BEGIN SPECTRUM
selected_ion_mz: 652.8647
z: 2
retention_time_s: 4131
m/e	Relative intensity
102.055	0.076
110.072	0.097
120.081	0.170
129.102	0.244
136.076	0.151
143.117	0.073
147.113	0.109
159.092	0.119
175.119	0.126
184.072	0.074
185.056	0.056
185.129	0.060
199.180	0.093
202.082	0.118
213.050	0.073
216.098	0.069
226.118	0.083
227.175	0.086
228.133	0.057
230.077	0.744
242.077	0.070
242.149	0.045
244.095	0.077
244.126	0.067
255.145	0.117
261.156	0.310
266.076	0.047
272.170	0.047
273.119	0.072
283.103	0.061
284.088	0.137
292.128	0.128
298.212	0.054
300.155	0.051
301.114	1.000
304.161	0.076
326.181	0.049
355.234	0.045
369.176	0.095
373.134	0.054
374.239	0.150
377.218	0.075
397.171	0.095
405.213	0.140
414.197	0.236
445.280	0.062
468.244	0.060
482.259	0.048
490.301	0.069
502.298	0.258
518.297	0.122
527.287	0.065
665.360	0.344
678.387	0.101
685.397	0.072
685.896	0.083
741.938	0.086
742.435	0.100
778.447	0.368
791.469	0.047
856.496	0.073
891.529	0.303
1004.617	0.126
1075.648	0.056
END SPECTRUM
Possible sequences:
#1 NDALLLYGAINK - 99%
Chemical formula: C59H97N15O18; Monoisotopic mass: 1303.7136 Da; Error: +1.0 ppm; Bond coverage: 10 of 11; Protein: Uncharacterized protein (DPMN_159604, A0A9D4IQV8); Species: Dreissena polymorpha
Interpreted peaks: 129.10: y1-H2O; 136.08: imm(Y); 147.11: y1; 185.13: int AL; 199.18: int LL-CO; 202.08: a2; 213.05: b2-NH3; 227.18: int LL; 228.13: int IN; 230.08: b2; 242.15: int GAI; 244.13: y2-NH3; 261.16: y2; 273.12: a3; 283.10: b3-H2O; 284.09: b3-NH3; 292.13: int YGA; 298.21: int ALL; 300.16: int DAL; 301.11: b3; 374.24: y3; 397.17: b4-NH3; 405.21: int LYGA; 414.20: b4; 445.28: y4; 502.30: y5; 527.29: b5; 665.36: y6; 778.45: y7; 891.53: y8; 1004.62: y9; 1075.65: y10

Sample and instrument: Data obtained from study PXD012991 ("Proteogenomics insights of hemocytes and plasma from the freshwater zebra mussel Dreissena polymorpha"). Taxonomy: Dreissena polymorpha. Protease used: trypsin. Spectrometer: Q Exactive.